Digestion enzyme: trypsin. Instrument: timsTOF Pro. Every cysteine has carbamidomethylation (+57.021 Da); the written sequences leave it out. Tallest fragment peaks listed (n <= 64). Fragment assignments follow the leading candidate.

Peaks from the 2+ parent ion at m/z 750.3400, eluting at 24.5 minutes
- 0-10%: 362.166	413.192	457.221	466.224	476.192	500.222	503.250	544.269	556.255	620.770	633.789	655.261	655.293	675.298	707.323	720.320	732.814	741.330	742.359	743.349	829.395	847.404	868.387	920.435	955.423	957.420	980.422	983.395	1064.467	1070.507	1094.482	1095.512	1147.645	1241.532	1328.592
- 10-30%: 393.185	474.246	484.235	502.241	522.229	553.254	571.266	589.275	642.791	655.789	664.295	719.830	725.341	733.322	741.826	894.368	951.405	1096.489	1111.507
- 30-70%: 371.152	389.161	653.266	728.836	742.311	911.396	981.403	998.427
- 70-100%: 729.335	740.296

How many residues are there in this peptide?
13 residues.

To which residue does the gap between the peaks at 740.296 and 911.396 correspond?
The gap comes to 171.100. The residue that fits is lysine (K) with carbamylation, residue mass 171.101.

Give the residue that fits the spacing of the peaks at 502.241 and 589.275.
A gap of 87.034 fits serine (S), residue mass 87.032.

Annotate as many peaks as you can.
393.19: y3 +SMR
522.23: y4 +E
653.27: y5 +M
740.30: y6 +S
911.40: y7 +K[+43.0058]
998.43: y8 +S
1111.51: y9 +L
556.26: y9^2
664.30: y11^2 +SE
389.16: b4
502.24: b5 +L
589.28: b6 +S
847.40: b8 +K[+43.0058]S
894.37: y7-NH3
980.42: y8-H2O
981.40: y8-NH3
1094.48: y9-NH3
655.29: y11-H2O^2
371.15: b4-H2O
484.24: b5-H2O
571.27: b6-H2O
742.36: b7-H2O
743.35: b7-NH3
829.40: b8-H2O
474.25: a5
741.33: precursor-H2O^2
741.83: precursor-NH3^2

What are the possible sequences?
1) TASELSK[+43.0058]SMESMR: 0.90

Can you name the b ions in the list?
b4, b5, b6 and b8.